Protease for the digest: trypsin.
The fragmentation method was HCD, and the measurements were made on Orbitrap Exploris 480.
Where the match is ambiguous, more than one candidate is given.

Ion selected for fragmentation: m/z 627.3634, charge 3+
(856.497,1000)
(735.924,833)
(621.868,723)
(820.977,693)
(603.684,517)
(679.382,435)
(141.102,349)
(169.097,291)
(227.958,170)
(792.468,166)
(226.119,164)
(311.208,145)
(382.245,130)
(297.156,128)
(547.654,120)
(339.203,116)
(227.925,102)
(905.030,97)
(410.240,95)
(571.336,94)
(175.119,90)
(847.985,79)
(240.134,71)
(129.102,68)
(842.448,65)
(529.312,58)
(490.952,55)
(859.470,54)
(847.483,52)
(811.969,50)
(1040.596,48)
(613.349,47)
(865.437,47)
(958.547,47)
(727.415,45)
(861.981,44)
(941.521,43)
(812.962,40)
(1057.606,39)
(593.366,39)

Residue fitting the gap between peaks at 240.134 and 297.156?
The residue mass of glycine (G) is 57.021, which matches the gap of 57.022.

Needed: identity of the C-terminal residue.
It is arginine (R).

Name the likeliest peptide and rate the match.
APAGILDGKVVSAQIRER [99%]

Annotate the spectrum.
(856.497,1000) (y16++)
(735.924,833) (y13++)
(621.868,723) (y11++)
(820.977,693) (y15++)
(603.684,517) (y17+++)
(679.382,435) (y12++)
(141.102,349) (a2)
(169.097,291) (b2)
(227.958,170) (n/a)
(792.468,166) (y14++)
(226.119,164) (internal-PAG)
(311.208,145) (n/a)
(382.245,130) (a5)
(297.156,128) (b4)
(547.654,120) (y15+++)
(339.203,116) (internal-PAGI)
(227.925,102) (n/a)
(905.030,97) (y17++)
(410.240,95) (b5)
(571.336,94) (y16+++)
(175.119,90) (y1)
(847.985,79) (y16-NH3++)
(240.134,71) (b3)
(129.102,68) (n/a)
(842.448,65) (y7-NH3)
(529.312,58) (y9++)
(490.952,55) (n/a)
(859.470,54) (y7)
(847.483,52) (y16-H2O++)
(811.969,50) (y15-H2O++)
(1040.596,48) (y9-NH3)
(613.349,47) (y11-NH3++)
(865.437,47) (n/a)
(958.547,47) (y8)
(727.415,45) (y13-NH3++)
(861.981,44) (n/a)
(941.521,43) (y8-NH3)
(812.962,40) (n/a)
(1057.606,39) (y9)
(593.366,39) (n/a)